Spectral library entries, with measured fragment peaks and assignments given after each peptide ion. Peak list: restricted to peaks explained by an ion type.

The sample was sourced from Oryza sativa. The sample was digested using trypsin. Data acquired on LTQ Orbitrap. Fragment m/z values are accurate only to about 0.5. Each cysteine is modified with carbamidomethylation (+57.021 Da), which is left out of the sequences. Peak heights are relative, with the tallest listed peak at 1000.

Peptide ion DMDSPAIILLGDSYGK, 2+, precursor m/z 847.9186
367.2 = 69 y3 | 449.2 = 87 b4 |
454.1 = 183 y4 | 569.4 = 233 y5 |
624.0 = 77 y12²⁺ | 626.4 = 1000 y6 |
712.3 = 113 b7-H2O | 715.9 = 132 y14-H2O²⁺ |
730.3 = 322 b7 | 739.4 = 452 y7 |
825.4 = 218 b8-H2O | 938.4 = 75 b9-H2O |
947.4 = 85 y9-H2O | 956.4 = 357 b9 |
965.5 = 938 y9 | 1051.4 = 264 b10-H2O |
1069.3 = 958 b10 | 1078.5 = 238 y10 |
1126.6 = 110 b11 | 1149.5 = 54 y11 |
1241.6 = 89 b12 | 1246.7 = 642 y12 |
1328.4 = 174 b13 | 1448.6 = 68 y14 |
1473.5 = 54 b14-H2O | 1548.5 = 71 b15
Assignment confidence: 99%

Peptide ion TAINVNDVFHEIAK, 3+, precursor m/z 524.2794
173.0 = 44 b2 | 467.1 = 72 y12³⁺ |
537.0 = 35 y9²⁺ | 586.5 = 64 y10²⁺ |
643.5 = 350 y11²⁺ | 700.1 = 1000 y12²⁺ |
735.3 = 30 y13²⁺
Assignment confidence: 99%

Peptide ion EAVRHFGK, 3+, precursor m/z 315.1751
120.1 = 30 imm(F) | 129.1 = 54 y1-H2O |
204.2 = 33 y2 | 244.7 = 36 y4²⁺ |
288.1 = 164 b5-H2O²⁺ | 297.3 = 27 b5²⁺ |
309.3 = 1000 precursor-H2O³⁺ | 322.7 = 87 y5²⁺ |
351.2 = 154 y3 | 352.2 = 15 y3 M+1 |
361.7 = 69 b6-H2O²⁺ | 372.3 = 43 y6²⁺ |
390.2 = 127 b7-H2O²⁺ | 399.2 = 605 b7²⁺ |
438.2 = 48 b4-H2O | 575.3 = 87 b5-H2O |
576.4 = 21 b5-H2O M+1
Assignment confidence: 99%

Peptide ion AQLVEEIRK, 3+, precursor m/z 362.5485
183.1 = 73 b2-NH3 | 200.1 = 91 b2 |
264.3 = 29 y4-H2O²⁺ | 273.3 = 48 y4²⁺ |
313.2 = 19 b3 | 387.4 = 135 y6²⁺ |
444.0 = 1000 y7²⁺ | 507.8 = 57 y8²⁺ |
674.4 = 29 y5
Assignment confidence: 99%

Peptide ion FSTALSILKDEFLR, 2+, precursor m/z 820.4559
389.1 = 57 b4-H2O | 435.3 = 131 y3 |
492.3 = 39 a5 | 520.5 = 40 b5 |
561.0 = 44 y9²⁺ | 564.4 = 424 y4 |
589.3 = 105 b6-H2O | 617.4 = 135 y10²⁺ |
653.1 = 119 y11²⁺ | 679.4 = 553 y5 |
680.5 = 99 y5 M+1 | 694.5 = 92 y12-H2O²⁺ |
703.5 = 203 y12²⁺ | 720.4 = 35 b7 |
747.1 = 101 y13²⁺ | 807.5 = 620 y6 |
808.5 = 92 y6 M+1 | 920.6 = 913 y7 |
921.4 = 107 y7 M+1 | 1033.7 = 383 y8 |
1034.7 = 55 y8 M+1 | 1076.5 = 176 b10 |
1077.6 = 84 b10 M+1 | 1120.7 = 1000 y9 |
1121.7 = 184 y9 M+1 | 1205.6 = 88 b11 |
1233.8 = 170 y10 | 1304.7 = 80 y11 |
1465.9 = 44 b13
Assignment confidence: 99%